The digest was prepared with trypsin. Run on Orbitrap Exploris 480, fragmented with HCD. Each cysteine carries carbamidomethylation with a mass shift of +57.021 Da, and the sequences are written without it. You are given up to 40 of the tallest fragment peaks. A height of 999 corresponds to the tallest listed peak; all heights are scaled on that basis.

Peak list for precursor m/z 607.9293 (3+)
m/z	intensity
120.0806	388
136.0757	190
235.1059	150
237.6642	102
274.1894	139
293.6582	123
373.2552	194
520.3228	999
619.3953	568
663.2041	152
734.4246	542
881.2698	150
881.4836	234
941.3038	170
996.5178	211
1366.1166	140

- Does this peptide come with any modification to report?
  No, nothing to report.

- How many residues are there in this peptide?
  Length: 15 residues.

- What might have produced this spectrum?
  NACDSDYDFDVFVVR, 99%

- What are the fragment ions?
  120.0806 = F immonium, 136.0757 = Y immonium, 274.1894 = y2, 373.2552 = y3, 520.3228 = y4, 619.3953 = y5, 663.2041 = b6, 734.4246 = y6, 881.4836 = y7, 941.3038 = b8, 996.5178 = y8

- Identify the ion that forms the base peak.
  m/z 520.3228 is due to y4, that is, the last 4 residues (FVVR), charge 1+.

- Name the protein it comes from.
  NADH dehydrogenase [ubiquinone] flavoprotein 1, mitochondrial (Ndufv1, A0A8I6ALF5), residues 185 to 199.

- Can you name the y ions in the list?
  y2, y3, y4, y5, y6, y7 and y8.